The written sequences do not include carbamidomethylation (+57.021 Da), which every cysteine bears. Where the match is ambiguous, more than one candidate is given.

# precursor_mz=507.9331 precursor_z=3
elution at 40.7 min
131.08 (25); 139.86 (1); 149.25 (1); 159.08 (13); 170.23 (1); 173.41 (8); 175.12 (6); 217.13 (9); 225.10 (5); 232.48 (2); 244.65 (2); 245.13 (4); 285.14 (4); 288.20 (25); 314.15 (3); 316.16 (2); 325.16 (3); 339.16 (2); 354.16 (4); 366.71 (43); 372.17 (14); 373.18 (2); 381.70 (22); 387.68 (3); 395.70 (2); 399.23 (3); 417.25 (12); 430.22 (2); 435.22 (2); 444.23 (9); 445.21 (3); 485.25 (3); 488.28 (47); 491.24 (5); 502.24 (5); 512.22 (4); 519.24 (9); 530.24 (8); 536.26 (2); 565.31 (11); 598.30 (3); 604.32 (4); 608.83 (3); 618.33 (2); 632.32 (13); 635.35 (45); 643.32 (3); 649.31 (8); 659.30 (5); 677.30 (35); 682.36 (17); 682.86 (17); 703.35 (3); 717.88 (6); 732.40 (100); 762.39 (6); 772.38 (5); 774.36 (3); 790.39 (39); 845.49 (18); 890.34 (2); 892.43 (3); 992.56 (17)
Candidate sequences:
* SAFSHFLPFAEIR	99%
Modifications: none
Chemical formula: C73H104N18O18
Calculated mass: 1520.7776 Da
Error: -0.1 ppm
Explained intensity: 87%
Protein: NAD-specific glutamate dehydrogenase (gdhB, A0A0D8FYP6)
Residues: 237-249
Species: Ferrimicrobium acidiphilum
Order not fixed by the main ion series: none
Peak annotations:
a2 131.08
b2 159.08
y1 175.12
PF-CO internal 217.13
SH internal 225.10
y4^2 244.65
PF internal 245.13
HF internal 285.14
y2 288.20
PFA internal 316.16
b6^2 339.16
FSH-H2O internal 354.16
y6^2 366.71
FSH internal 372.17
b7^2 395.70
y3-H2O 399.23
y3 417.25
b8-H2O^2 435.22
b8^2 444.23
PFAE internal 445.21
SHFL internal 485.25
y4 488.28
a5 502.24
b5-H2O 512.22
FSHF internal 519.24
b5 530.24
y9^2 565.31
y10^2 608.83
y5-NH3 618.33
y5 635.35
a6 649.31
b6-H2O 659.30
b6 677.30
y11^2 682.36
y11^2 isotope 682.86
y12^2 717.88
y6 732.40
a7 762.39
b7-H2O 772.38
b7 790.39
y7 845.49
y8 992.56

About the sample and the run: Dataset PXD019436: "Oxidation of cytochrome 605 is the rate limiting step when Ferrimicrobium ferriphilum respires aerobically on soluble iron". Sample organism: Ferrimicrobium acidiphilum DSM 19497. The sample: strain: DSM 19497; material: cells. Protein digestion was performed with trypsin. MS instrument: Orbitrap Fusion | fragmentation: HCD.